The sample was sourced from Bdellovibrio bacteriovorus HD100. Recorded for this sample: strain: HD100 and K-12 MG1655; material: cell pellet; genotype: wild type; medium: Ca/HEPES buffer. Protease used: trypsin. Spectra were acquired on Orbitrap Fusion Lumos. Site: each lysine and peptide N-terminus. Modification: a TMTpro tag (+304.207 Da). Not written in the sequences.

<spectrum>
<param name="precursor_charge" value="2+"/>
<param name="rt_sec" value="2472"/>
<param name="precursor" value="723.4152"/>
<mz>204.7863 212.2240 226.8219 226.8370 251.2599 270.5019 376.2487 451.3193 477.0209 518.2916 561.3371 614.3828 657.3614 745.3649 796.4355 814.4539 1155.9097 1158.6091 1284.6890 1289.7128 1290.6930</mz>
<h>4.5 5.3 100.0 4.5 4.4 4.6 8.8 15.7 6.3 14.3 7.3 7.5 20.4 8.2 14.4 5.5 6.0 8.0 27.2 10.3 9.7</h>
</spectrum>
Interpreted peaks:
451.3193,y1 +K
614.3828,y2 +Y
814.4539,y4 +AE
376.2487,b1 +A
561.3371,b3 +QG
Interpretation: AQGAAEYK
Probability: 98%
Monoisotopic mass: 1444.8171 Da
Precursor error: -0.9 ppm
Intensity explained: 15%
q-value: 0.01
Source protein: Probable macrolide-specific efflux protein (Bd0708, Q6MPY0)
Protein positions: 106-113
Protein's organism: Bdellovibrio bacteriovorus